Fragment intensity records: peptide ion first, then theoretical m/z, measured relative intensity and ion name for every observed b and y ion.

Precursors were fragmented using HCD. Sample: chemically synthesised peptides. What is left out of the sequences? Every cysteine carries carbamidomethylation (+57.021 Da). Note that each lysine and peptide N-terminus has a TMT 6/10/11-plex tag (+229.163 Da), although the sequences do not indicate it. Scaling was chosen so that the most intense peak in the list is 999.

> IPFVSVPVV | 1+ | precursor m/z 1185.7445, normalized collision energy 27
314.207 90 y3
343.254 460 b1
587.375 90 b3
686.444 270 b4
773.476 460 b5
843.497 130 y8
872.544 999 b6
1068.666 90 b8

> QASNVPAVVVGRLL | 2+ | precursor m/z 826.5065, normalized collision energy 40
245.186 80 y2
358.229 629 b1
429.266 270 b2
458.309 100 y4
516.298 230 b3
557.377 90 y5
630.341 999 b4
656.445 120 y6
704.417 130 b12²⁺
729.409 829 b5
755.514 40 y7
897.499 360 b7
923.604 649 y9
996.568 210 b8
1022.672 140 y10
1095.636 80 b9
1136.715 110 y11
1194.704 30 b10
1223.747 220 y12
1251.726 20 b11
1294.784 260 y13

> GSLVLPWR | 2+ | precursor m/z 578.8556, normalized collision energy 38
175.119 761 y1
287.192 95 b1
374.224 143 b2
458.251 190 y3
487.308 428 b3
571.335 95 y4
586.376 999 b4
670.404 48 y5
699.460 619 b5
982.592 48 b7

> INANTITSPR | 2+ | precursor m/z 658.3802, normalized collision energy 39
175.119 474 y1
272.172 610 y2
343.254 847 b1
359.204 271 y3
430.235 17 y8²⁺
457.297 559 b2
460.251 203 y4
528.334 339 b3
573.336 152 y5
642.377 626 b4
674.383 135 y6
743.425 999 b5
788.426 169 y7
856.509 305 b6
859.463 220 y8
957.557 220 b7
973.506 711 y9
1044.589 102 b8

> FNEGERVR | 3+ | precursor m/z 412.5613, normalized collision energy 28
175.119 261 y1
215.648 145 y3²⁺
274.187 101 y2
308.680 999 y5²⁺
377.239 101 b1
430.223 58 y7²⁺
430.288 14 y3
481.748 261 b6²⁺
491.282 290 b2
531.282 130 b7²⁺
620.324 333 b3
677.346 29 b4
806.388 29 b5

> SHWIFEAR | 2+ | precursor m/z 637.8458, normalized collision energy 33
175.119 370 y1
246.156 999 y2
317.202 210 b1
375.199 30 y3
377.216 130 b4²⁺
450.750 100 b5²⁺
454.261 260 b2
479.748 60 y7²⁺
515.271 130 b6²⁺
522.267 80 y4
550.790 50 b7²⁺
635.351 120 y5
640.340 260 b3
753.424 220 b4
821.430 160 y6
900.493 120 b5
958.489 130 y7
1029.536 300 b6
1100.573 80 b7

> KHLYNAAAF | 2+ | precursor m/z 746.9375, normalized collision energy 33
166.086 40 y1
237.123 30 y2
500.821 250 b4²⁺
557.842 859 b5²⁺
587.428 90 b1
593.361 989 b6²⁺
628.879 999 b7²⁺
664.398 410 b8²⁺
724.487 50 b2
837.571 30 b3
1000.634 20 b4
1114.677 20 b5
1185.714 10 b6

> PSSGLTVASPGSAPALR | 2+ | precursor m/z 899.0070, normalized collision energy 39
175.119 999 y1
288.203 90 y2
327.223 50 b1
359.240 40 y3
414.255 470 b2
456.293 679 y4
501.287 400 b3
527.330 200 y5
558.308 629 b4
614.362 100 y6
671.383 709 y7
768.436 679 y8
772.440 879 b6
855.468 410 y9
871.509 619 b7
926.505 500 y10
942.546 689 b8
1025.574 260 y11
1029.578 689 b9
1126.631 380 b10
1183.652 30 b11
1239.706 110 y13
1270.684 120 b12
1296.727 230 y14
1341.721 80 b13
1383.759 140 y15
1470.791 110 y16
1622.895 90 b16

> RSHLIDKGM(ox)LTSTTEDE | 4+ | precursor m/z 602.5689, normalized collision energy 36
148.060 884 y1
263.087 999 y2
305.685 77 b3²⁺
362.227 77 b4²⁺
418.769 115 b5²⁺
436.943 38 b7³⁺
455.950 154 b8³⁺
476.282 307 b6²⁺
504.962 500 b9³⁺
542.657 384 b10³⁺
576.339 538 b11³⁺
605.350 346 b12³⁺
639.033 230 b13³⁺
672.715 192 b14³⁺
715.729 346 b15³⁺
754.072 461 b16³⁺

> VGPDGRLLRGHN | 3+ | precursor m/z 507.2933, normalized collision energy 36
133.061 100 y1
270.120 20 y2
327.141 20 y3
329.239 130 b1
386.260 100 b2
406.235 40 b6²⁺
461.770 999 y8²⁺
462.777 100 b7²⁺
596.326 60 y5
598.340 909 b4
625.880 40 b10²⁺
655.361 30 b5
694.410 20 b11²⁺
709.410 40 y6

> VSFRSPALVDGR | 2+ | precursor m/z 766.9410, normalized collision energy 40
175.119 360 y1
232.140 999 y2
329.239 170 b1
347.167 30 y3
416.271 60 b2
487.785 30 b7²⁺
544.327 70 b8²⁺
559.320 30 y5
563.339 60 b3
651.374 100 b10²⁺
719.440 60 b4
727.410 60 y7
814.442 80 y8
1087.646 30 b8
1301.741 180 b10

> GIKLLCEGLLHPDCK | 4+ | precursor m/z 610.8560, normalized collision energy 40
287.192 30 b1
374.697 160 y4²⁺
376.276 250 y1
379.270 80 b3²⁺
400.276 20 b2
435.812 120 b4²⁺
492.355 160 b5²⁺
536.306 460 y2
572.370 130 b6²⁺
636.891 200 b7²⁺
651.333 330 y3
665.402 999 b8²⁺
689.049 30 b14³⁺
721.944 380 b9²⁺
748.386 669 y4
757.534 20 b3
778.486 70 b10²⁺
870.618 20 b4
885.445 30 y5
983.702 30 b5
998.529 20 y6
1272.775 20 b7
1329.797 40 b8

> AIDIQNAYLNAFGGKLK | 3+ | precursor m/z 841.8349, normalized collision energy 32
301.207 328 b1
376.276 418 y1
414.291 283 b2
423.812 60 y3²⁺
452.323 104 y4²⁺
480.834 328 y5²⁺
489.360 209 y2
529.318 999 b3
554.368 418 y6²⁺
589.887 298 y7²⁺
642.402 343 b4
646.908 373 y8²⁺
703.450 283 y9²⁺
770.461 388 b5
784.982 268 y10²⁺
820.500 194 y11²⁺
877.522 194 y12²⁺
884.504 194 b6
903.639 119 y4
941.551 209 y13²⁺
955.541 432 b7
960.661 522 y5
998.093 388 y14²⁺
1018.073 194 b15²⁺
1055.607 224 y15²⁺
1074.615 149 b16²⁺
1107.729 328 y6
1112.149 119 y16²⁺
1118.604 253 b8
1178.766 179 y7
1231.688 75 b9
1292.809 253 y8
1345.731 45 b10
1405.893 75 y9
1416.768 45 b11

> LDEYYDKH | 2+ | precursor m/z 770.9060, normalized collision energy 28
156.077 130 y1
343.254 140 b1
458.281 350 b2
513.335 679 y2
587.324 190 b3
628.362 80 y3
693.371 679 b7²⁺
750.387 160 b4
791.425 130 y4
913.450 90 b5
954.488 140 y5
1028.477 999 b6
1083.531 330 y6
1198.558 220 y7